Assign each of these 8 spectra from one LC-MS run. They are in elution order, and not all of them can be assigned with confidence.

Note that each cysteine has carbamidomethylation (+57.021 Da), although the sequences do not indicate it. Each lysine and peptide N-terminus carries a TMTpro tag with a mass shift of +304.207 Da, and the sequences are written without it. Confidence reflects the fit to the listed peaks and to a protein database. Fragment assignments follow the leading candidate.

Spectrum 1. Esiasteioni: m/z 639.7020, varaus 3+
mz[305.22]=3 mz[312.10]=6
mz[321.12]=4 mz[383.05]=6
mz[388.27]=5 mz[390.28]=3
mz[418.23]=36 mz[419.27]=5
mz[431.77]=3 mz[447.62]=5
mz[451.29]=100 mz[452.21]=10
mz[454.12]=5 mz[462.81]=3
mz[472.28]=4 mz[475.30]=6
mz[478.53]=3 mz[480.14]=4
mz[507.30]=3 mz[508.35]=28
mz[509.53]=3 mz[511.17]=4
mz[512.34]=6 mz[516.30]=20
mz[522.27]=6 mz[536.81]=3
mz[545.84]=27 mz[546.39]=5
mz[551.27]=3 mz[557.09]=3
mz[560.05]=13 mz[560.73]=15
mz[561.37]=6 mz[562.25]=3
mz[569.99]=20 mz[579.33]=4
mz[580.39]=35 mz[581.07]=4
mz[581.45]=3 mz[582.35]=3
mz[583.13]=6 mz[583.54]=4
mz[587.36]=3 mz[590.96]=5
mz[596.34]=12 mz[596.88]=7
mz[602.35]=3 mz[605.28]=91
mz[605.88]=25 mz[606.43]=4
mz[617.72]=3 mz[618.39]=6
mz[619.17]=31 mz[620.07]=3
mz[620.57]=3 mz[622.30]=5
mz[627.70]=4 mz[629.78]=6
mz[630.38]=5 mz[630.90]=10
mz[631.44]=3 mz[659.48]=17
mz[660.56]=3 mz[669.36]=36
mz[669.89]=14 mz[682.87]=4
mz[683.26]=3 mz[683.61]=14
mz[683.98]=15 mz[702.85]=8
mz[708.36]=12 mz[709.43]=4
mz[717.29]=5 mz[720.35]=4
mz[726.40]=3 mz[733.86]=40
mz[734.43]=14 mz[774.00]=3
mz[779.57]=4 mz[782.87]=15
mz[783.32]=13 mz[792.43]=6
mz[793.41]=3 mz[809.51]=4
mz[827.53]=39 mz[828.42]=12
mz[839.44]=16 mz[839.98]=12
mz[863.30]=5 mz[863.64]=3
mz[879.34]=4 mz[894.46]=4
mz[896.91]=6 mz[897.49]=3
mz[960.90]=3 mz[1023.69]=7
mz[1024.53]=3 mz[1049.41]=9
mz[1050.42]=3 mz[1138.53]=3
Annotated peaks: y1 451.29 | y2 580.39 | y4 708.36 | y5 779.57 | y6 894.46 | y8(2+) 545.84 | b1 418.23 | b2 475.30 | b4 659.48 | b6 827.53 | b8 1023.69 | b9(2+) 569.99 | b10(2+) 605.28 | b12(2+) 669.36 | b13(2+) 733.86 | b9-H2O(2+) 560.73 | b10-H2O(2+) 596.34 | b1 isotope 419.27 | y1 isotope 452.21 | b4 isotope 660.56 | y4 isotope 709.43 | b6 isotope 828.42 | b8 isotope 1024.53
Putative peptide: LGPSPAPVDAAGEK
How sure: 99%
Theoretical neutral mass: 1916.0864 Da; Cleavage: one end was not made by the enzyme

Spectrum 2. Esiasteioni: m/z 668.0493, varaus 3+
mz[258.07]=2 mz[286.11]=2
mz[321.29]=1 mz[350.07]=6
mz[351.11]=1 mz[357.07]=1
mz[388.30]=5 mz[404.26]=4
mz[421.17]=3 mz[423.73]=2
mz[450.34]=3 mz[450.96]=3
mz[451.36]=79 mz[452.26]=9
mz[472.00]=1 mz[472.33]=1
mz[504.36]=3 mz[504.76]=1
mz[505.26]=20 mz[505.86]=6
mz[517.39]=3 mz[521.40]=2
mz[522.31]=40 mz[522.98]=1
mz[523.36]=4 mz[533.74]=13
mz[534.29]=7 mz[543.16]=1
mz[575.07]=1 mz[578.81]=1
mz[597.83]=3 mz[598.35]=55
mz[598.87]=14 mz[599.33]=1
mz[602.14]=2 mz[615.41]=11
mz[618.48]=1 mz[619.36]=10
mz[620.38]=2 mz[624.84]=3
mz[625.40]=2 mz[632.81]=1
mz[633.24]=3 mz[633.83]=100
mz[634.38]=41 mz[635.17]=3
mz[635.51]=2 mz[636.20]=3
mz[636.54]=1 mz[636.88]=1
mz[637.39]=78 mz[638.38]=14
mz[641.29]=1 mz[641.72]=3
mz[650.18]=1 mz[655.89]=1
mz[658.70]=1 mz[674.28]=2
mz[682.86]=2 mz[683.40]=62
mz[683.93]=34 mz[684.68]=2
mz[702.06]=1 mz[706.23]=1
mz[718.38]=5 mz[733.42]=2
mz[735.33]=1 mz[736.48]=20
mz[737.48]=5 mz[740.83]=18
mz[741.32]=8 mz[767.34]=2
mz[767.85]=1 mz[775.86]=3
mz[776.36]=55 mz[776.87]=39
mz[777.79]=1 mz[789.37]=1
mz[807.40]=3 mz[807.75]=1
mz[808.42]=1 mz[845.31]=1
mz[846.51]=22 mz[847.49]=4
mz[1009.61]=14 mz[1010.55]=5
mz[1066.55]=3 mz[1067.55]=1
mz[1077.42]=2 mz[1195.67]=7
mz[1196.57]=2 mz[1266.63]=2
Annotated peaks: y1 451.36 | y2 522.31 | y3 637.39 | y4 736.48 | y5 807.40 | b1 404.26 | b2 517.39 | b5 846.51 | b6 1009.61 | b7 1066.55 | b7(2+) 533.74 | b8 1195.67 | b8(2+) 598.35 | b9 1266.63 | b9(2+) 633.83 | b10(2+) 683.40 | b11(2+) 740.83 | b12(2+) 776.36 | y2-H2O 504.36 | y3-H2O 619.36 | y4-H2O 718.38 | b9-H2O(2+) 624.84 | b6(2+) or y2-NH3 505.26 | y1 isotope 452.26 | y3 isotope 638.38 | y4 isotope 737.48 | b5 isotope 847.49 | b6 isotope 1010.55 | b7 isotope 1067.55 | b8 isotope 1196.57
Putative peptide: VITDIYGEAVDAK
How sure: 99%
Theoretical neutral mass: 2001.1280 Da; Cleavage: one end was not made by the enzyme

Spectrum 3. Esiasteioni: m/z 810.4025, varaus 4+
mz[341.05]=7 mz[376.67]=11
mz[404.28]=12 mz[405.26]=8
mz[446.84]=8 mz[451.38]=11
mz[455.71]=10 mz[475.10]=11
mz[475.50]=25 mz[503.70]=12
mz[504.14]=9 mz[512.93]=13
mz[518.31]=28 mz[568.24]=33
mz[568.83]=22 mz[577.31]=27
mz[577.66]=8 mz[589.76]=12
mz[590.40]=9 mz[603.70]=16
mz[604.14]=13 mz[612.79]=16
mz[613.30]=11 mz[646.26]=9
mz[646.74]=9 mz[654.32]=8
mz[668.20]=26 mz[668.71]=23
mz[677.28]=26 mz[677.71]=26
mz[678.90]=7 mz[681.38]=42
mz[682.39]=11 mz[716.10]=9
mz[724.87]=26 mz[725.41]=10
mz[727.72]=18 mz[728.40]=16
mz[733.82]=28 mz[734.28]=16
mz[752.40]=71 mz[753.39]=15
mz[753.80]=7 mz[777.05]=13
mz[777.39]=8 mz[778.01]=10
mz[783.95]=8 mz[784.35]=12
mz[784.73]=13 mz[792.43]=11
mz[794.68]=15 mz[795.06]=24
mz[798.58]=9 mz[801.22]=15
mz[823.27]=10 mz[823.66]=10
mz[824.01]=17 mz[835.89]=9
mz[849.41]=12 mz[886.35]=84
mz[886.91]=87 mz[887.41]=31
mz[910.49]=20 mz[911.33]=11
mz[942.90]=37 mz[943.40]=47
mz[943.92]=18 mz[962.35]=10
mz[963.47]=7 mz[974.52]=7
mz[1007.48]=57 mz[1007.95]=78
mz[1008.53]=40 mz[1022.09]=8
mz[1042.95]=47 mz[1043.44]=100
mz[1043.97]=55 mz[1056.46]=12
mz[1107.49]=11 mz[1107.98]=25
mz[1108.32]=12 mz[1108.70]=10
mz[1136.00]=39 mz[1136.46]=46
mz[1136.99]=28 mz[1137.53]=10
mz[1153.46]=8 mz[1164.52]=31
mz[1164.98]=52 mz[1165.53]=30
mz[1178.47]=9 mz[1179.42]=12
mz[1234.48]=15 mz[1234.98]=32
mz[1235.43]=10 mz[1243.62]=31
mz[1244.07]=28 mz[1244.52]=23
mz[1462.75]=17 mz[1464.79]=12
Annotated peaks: y8 962.35 | y10 1178.47 | y13(2+) 784.73 | y15(2+) 886.91 | y16(2+) 943.40 | y17(2+) 1007.95 | y18(2+) 1043.44 | y19(2+) 1107.98 | y20(2+) 1136.00 | y21(2+) 1164.52 | y23(2+) 1243.62 | b1 404.28 | b2 518.31 | b3 681.38 | b4 752.40 | b6 910.49 | b9 1153.46 | b14(2+) 835.89 | b5-NH3 792.43 | b13-H2O(2+) 798.58 | b3 isotope 682.39 | b4 isotope 753.39 | b6 isotope 911.33 | y8 isotope 963.47
Putative peptide: VNYAGTGGEAELFGLYITDAGQHQEHR with an M+1 precursor
How sure: 98%
Theoretical neutral mass: 3236.5811 Da

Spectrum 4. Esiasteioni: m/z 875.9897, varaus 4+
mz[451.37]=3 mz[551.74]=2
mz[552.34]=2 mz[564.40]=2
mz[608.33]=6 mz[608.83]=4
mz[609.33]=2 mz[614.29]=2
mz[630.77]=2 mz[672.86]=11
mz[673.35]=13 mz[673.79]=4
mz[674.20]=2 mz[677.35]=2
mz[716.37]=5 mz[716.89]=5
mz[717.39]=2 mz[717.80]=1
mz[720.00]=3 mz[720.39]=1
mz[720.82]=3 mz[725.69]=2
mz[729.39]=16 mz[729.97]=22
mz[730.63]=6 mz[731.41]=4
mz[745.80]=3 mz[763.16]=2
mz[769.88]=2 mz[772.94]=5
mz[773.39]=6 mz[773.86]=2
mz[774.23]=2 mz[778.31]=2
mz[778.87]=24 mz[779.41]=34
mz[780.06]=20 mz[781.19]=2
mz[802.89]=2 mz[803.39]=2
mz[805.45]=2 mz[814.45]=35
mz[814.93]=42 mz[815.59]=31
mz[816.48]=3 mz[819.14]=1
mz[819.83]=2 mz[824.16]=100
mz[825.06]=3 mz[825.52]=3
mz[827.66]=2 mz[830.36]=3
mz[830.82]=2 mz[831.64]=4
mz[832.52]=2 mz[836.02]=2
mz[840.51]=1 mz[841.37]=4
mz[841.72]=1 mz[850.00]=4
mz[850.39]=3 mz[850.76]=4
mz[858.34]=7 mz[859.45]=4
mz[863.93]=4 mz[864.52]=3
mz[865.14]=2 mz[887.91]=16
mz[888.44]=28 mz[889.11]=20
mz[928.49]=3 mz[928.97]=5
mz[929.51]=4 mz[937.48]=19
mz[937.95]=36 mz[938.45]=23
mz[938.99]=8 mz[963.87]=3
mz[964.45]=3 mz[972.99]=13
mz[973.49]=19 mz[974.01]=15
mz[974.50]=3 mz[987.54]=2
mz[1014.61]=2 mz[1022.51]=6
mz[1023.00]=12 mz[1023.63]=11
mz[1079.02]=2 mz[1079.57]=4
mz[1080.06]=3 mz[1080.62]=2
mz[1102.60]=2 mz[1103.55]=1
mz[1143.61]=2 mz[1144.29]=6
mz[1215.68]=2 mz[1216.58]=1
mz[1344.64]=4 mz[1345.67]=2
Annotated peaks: y1 451.37 | y2 564.40 | y3 677.35 | y4 814.45 | y14(2+) 887.91 | y15(2+) 937.95 | y16(2+) 973.49 | y17(2+) 1023.00 | b7 987.54 | b8 1102.60 | b10 1344.64 | b10(2+) 672.86 | b11(2+) 729.39 | b12(2+) 778.87 | b8 isotope 1103.55 | b10 isotope 1345.67
Putative peptide: ALLEQGADIEIVAVN[Deamidated]DLGDTATTAHLLK
How sure: 55%

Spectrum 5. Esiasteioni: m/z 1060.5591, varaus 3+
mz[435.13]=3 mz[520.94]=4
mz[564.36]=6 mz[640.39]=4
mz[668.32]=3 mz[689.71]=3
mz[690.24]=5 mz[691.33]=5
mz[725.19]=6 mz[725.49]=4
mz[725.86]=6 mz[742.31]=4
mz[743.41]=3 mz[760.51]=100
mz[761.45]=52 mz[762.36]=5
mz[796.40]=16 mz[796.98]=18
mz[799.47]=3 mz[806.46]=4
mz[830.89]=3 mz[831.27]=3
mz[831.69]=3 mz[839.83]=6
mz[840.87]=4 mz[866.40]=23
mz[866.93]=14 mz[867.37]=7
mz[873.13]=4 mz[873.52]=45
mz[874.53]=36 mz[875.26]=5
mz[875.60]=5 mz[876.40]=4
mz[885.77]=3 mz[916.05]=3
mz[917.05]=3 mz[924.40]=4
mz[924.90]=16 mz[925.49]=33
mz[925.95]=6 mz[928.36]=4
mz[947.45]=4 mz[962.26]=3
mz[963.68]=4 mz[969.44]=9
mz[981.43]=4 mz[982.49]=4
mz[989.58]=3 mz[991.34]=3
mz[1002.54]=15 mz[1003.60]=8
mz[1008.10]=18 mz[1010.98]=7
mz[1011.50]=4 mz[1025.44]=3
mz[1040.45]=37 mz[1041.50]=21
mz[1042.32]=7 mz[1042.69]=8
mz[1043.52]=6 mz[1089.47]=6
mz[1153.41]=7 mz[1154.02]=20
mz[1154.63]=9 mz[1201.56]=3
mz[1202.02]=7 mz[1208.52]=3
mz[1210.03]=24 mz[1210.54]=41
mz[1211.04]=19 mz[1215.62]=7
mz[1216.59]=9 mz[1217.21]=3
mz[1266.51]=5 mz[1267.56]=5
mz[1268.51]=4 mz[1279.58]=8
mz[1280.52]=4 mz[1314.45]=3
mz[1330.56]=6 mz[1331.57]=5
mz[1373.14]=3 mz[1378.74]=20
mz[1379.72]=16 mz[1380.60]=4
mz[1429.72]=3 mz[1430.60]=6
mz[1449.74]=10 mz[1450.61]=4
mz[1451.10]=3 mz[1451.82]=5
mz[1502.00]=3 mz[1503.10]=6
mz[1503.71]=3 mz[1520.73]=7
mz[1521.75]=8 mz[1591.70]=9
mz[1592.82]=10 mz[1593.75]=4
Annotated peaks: y6 760.51 | y7 873.52 | y8 1002.54 | y11 1215.62 | y13 1429.72 | b4 691.33 | b5 806.46 | b6 969.44 | b7 1040.45 | b9 1208.52 | b10 1279.58 | b11 1378.74 | b12 1449.74 | b13 1520.73 | b14 1591.70 | b14(2+) 796.40 | b17(2+) 924.90 | b19(2+) 1010.98 | b22(2+) 1154.02 | b23(2+) 1210.54 | b16-H2O(2+) 866.40 | y6 isotope 761.45 | y8 isotope 1003.60 | b7 isotope 1041.50 | b10 isotope 1280.52 | b11 isotope 1379.72 | b12 isotope 1450.61 | b13 isotope 1521.75 | b14 isotope 1592.82
Putative peptide: TDAVDYAPAAVAAASAVDGVGELPVEFLR with an M+1 precursor
How sure: 99%
Theoretical neutral mass: 3177.6518 Da

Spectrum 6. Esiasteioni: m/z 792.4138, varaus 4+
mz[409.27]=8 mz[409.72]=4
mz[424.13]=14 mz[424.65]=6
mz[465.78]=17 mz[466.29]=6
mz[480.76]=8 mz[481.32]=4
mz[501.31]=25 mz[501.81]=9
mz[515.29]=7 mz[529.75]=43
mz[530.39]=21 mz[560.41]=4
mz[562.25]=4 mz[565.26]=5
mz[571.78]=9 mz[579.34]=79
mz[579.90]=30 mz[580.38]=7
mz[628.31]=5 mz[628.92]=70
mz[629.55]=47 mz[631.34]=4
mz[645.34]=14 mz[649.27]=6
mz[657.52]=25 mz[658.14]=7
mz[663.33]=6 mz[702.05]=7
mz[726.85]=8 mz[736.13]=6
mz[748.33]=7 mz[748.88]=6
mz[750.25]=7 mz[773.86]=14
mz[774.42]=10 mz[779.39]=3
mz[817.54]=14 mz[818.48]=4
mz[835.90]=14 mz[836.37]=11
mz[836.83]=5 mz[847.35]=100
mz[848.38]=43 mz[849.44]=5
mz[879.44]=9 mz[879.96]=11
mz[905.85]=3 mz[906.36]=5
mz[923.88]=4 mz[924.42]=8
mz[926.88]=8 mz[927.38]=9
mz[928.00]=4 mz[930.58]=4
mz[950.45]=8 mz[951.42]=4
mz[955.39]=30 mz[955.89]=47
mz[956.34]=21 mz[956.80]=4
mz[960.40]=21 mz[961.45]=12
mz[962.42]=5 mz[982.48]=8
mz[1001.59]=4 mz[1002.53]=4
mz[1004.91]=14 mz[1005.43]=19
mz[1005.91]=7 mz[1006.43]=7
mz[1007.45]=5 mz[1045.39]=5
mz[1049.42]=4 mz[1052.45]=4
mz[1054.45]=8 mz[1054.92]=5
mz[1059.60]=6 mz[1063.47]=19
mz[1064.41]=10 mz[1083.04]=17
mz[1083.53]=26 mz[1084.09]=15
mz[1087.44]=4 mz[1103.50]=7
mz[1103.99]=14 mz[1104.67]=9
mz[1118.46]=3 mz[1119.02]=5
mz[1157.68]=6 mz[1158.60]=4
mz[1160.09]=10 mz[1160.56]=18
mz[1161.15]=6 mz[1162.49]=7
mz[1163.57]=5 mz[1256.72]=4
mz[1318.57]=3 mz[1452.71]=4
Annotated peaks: y5 663.33 | y6 750.25 | y7 847.35 | y7(2+) 424.13 | y8 960.40 | y9 1059.60 | y9(2+) 530.39 | y16(2+) 927.38 | y17(2+) 955.89 | y18(2+) 1005.43 | y20(2+) 1083.04 | b3 560.41 | b4 631.34 | b6 817.54 | b7 930.58 | b8 1001.59 | b10 1157.68 | b10(2+) 579.34 | b11 1256.72 | b11(2+) 628.92 | b12(2+) 657.52 | b15(2+) 835.90 | b16(2+) 879.96 | b20(2+) 1103.99 | b21(2+) 1160.56 | y5-H2O 645.34 | b6 isotope 818.48 | y7 isotope 848.38 | y8 isotope 961.45 | b10 isotope 1158.60
Putative peptide: IAAADALAGVVGDELSADYVIPSPFDER with an M+1 precursor
How sure: 99%
Theoretical neutral mass: 3164.6202 Da

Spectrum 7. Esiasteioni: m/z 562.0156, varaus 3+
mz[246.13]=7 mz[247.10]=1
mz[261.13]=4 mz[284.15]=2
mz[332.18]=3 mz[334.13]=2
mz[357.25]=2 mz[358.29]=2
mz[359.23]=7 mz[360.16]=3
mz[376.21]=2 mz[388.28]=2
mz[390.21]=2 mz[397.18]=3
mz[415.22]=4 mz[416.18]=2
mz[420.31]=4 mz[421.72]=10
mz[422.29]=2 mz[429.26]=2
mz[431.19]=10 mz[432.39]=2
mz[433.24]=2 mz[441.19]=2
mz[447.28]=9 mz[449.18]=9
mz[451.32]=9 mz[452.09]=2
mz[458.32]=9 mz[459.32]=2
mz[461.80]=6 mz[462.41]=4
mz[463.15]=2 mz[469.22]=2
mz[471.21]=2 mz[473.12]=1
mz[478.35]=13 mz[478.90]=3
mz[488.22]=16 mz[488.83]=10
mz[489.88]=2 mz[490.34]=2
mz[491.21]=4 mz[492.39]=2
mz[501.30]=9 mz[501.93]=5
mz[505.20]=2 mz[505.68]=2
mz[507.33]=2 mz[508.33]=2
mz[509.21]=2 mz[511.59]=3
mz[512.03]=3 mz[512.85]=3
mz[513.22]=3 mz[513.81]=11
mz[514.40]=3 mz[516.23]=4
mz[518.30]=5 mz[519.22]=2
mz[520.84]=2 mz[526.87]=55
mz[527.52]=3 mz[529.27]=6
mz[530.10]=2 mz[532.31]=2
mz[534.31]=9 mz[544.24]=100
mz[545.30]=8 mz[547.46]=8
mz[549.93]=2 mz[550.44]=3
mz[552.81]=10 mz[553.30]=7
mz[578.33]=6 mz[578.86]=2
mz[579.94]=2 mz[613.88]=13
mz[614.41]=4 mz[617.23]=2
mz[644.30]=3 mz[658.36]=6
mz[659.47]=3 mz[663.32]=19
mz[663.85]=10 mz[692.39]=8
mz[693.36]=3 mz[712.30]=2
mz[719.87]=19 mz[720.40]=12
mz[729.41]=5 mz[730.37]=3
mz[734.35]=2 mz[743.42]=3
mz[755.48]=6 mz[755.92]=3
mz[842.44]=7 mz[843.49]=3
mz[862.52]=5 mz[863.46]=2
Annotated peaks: y2 246.13 | y3 359.23 | y4 458.32 | y5 529.27 | y6 658.36 | y7 729.41 | y8(2+) 421.72 | b4 743.42 | b6(2+) 478.35 | b7(2+) 513.81 | b9(2+) 613.88 | b10(2+) 663.32 | b11(2+) 719.87 | y4 isotope 459.32 | y5 isotope 530.10 | y6 isotope 659.47 | y7 isotope 730.37
Putative peptide: PLDLVLAEAVLAR
How sure: 90%
Theoretical neutral mass: 1683.0255 Da

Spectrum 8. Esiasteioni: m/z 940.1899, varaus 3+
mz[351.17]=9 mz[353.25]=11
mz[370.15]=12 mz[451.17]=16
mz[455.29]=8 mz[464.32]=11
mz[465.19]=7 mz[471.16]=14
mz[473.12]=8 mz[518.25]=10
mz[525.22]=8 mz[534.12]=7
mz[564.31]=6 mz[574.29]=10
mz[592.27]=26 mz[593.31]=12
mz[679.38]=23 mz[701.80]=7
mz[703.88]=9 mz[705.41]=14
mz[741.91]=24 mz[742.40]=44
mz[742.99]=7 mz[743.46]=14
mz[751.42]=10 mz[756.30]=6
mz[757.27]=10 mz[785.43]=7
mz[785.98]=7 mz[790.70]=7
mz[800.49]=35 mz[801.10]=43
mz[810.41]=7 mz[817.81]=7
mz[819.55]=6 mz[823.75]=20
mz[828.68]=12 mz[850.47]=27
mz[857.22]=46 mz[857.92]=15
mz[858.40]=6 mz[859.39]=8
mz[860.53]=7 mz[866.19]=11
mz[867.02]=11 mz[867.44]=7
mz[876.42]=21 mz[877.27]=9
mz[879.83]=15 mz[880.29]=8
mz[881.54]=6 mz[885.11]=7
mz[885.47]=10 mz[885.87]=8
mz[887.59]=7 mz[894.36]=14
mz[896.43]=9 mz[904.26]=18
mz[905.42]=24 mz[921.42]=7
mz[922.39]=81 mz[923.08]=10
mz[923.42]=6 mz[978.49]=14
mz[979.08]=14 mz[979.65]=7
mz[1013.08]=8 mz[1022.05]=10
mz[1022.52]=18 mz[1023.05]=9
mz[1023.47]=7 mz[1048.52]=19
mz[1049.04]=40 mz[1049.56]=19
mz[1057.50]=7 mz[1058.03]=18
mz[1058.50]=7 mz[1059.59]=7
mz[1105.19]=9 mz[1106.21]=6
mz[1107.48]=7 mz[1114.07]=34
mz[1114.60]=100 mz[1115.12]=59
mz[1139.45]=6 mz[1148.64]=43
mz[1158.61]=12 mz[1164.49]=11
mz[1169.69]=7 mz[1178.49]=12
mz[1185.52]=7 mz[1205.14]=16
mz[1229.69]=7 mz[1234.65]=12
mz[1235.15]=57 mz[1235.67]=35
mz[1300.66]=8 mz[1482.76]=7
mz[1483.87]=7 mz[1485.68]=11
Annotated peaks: y3 351.17 | y4 464.32 | y5 592.27 | y6 705.41 | y9 978.49 | b9 1158.61 | b10 1229.69 | b11 1300.66 | b14(2+) 800.49 | b15(2+) 857.22 | b18(2+) 1022.52 | b19(2+) 1058.03 | b20(2+) 1114.60 | b21(2+) 1178.49 | b22(2+) 1235.15 | y5-H2O 574.29 | b13-H2O 1482.76 | b13-H2O(2+) 741.91 | b18-H2O(2+) 1013.08 | b20-H2O(2+) 1105.19 | y5 isotope 593.31 | b13-H2O isotope 1483.87
Putative peptide: VEVAGDAIVAATVVLQDSAIQLQGF
How sure: 90%
Theoretical neutral mass: 2817.5449 Da; Cleavage: one end was not made by the enzyme

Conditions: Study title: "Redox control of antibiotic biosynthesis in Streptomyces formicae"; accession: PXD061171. Organism(s): Streptomyces formicae. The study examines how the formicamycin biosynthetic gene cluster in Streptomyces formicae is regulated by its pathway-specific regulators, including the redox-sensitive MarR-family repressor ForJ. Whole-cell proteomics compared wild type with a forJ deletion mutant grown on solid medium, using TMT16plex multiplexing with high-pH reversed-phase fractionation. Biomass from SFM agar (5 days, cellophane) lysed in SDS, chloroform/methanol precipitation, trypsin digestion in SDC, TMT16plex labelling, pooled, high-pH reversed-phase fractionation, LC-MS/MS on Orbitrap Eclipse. The sample was digested using trypsin. Acquisition details: instrument Orbitrap Eclipse, fragmentation CID. Low-resolution MS/MS; allow 0.5 m/z on fragment masses.